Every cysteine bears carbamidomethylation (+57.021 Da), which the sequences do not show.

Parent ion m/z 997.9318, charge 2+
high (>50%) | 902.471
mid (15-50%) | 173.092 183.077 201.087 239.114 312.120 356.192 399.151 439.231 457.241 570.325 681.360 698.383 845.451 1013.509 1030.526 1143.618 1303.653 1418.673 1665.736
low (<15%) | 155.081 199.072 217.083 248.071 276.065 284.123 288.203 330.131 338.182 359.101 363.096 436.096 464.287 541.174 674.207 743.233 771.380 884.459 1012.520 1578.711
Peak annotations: 173.092 [a2], 183.077 [b2-H2O], 199.072 [int. ES-H2O], 201.087 [b2], 217.083 [int. ES], 239.114 [int. TH], 248.071 [int. SC], 276.065 [int. CD], 312.120 [b3-H2O], 330.131 [b3], 338.182 [y3-H2O], 356.192 [y3], 363.096 [int. SCD], 399.151 [b4-H2O], 436.096 [int. CDC], 439.231 [y4-H2O], 457.241 [y4], 570.325 [y5], 674.207 [b6-H2O], 681.360 [y6-NH3], 698.383 [y6], 845.451 [y7], 884.459 [y8-H2O], 902.471 [y8], 1012.520 [y9-H2O], 1013.509 [y9-NH3], 1030.526 [y9], 1143.618 [y10], 1303.653 [y11], 1418.673 [y12], 1578.711 [y13], 1665.736 [y14]
Best hit: EAESCDCLQGFQLTHSL - 80%; EAESCDCIQGFQLTHSL - 20%
The sequence fits with Ile and with Leu.
Neutral mass: 1993.849 Da

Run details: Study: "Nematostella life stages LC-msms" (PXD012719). This one is from Nematostella vectensis. Peptides were generated by digestion with trypsin. The experiment used Q Exactive as its mass spectrometer. Processing: isotope clusters collapsed and converted to charge 1; other peaks left as measured.